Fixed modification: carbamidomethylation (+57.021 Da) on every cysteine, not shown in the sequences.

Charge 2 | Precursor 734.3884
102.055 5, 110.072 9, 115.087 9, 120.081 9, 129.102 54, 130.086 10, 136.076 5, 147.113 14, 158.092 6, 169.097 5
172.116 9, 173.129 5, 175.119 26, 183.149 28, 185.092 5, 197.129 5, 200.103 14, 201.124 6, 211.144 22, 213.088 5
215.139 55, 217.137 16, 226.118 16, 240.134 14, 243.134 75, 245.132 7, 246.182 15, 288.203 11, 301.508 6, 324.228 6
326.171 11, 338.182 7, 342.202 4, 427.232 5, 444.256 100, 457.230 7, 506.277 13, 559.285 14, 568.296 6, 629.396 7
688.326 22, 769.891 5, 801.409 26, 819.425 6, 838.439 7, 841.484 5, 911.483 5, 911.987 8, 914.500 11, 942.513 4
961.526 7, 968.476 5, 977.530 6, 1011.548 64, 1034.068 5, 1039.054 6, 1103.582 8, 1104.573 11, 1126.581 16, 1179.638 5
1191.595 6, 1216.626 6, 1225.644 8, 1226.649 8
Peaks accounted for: 175.12 y1, 444.26 y4, 559.29 y5, 688.33 y6, 801.41 y7, 914.50 y8, 1011.55 y9, 506.28 y9 2+, 1126.58 y10, 1225.64 y11, 243.13 b2, 342.20 b3, 457.23 b4, 158.09 y1-NH3, 427.23 y4-NH3, 215.14 a2, 169.10 internal-PA, 183.15 internal-PL-CO, 185.09 internal-DP-CO, 211.14 internal-PL, 213.09 internal-DP, 324.23 internal-PLI, 326.17 internal-DPL, 568.30 internal-PLIED, 102.06 immonium E, 1226.65 y11 isotope
Best candidate: LEVDPLIEDPATR [firm]
Modified residues: none | Elemental formula: C64H106N16O23 | Precursor error: +0.4 ppm | Backbone bonds with an ion: 9 of 12 | Observed mass: 1466.762 Da

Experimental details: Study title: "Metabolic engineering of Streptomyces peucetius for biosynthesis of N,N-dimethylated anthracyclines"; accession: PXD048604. Organism of origin: Streptomyces peucetius subsp. caesius. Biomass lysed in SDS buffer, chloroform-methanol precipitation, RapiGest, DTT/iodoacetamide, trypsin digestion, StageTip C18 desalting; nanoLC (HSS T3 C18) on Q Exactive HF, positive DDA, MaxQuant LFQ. Cleavage enzyme: trypsin. Fragmentation by HCD; spectra measured on Q Exactive HF.